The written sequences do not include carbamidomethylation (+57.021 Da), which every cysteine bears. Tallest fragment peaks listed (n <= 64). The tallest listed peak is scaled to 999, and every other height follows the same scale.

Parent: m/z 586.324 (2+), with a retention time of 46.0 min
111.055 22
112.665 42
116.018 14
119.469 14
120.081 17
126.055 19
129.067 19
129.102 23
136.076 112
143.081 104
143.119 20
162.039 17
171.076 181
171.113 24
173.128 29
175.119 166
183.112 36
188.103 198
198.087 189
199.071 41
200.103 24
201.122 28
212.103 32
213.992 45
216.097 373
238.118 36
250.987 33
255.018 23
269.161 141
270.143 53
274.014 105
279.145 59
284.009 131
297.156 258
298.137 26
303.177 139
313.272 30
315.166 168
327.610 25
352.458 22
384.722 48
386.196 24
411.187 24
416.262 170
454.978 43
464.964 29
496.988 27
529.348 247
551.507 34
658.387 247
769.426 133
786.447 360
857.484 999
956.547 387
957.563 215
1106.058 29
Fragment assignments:
- y1 +R, 175.119
- y2 +Q, 303.177
- y3 +L, 416.262
- y4 +L, 529.348
- y5 +E, 658.387
- y6 +Q, 786.447
- y7 +A, 857.484
- y8 +V, 956.547
- b2 +NT, 216.097
- b3 +V, 315.166
- y6-NH3, 769.426
- y6-H2O 2+, 384.722
- b2-H2O, 198.087
- b2-NH3, 199.071
- b3-H2O, 297.156
- b3-NH3, 298.137
- a2, 188.103
- internal VA-CO, 143.119
- internal VA, 171.113
- internal TV-CO, 173.128
- internal TV-H2O, 183.112
- internal AQ, 200.103
- internal TV, 201.122
Candidate: NTVAQELLQR (confidence 99%)
Modified residues: none
Molecular formula: C49H86N16O17
Calculated mass: 1170.6357 Da
Intensity explained: 71%
From protein: Ras-related protein Rab-17 (RAB17, Q9H0T7)
Protein positions: 174-183
Residues the ladder does not order: N1-T2

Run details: The biological material was derived from Homo sapiens. The spectra were recorded with HCD fragmentation.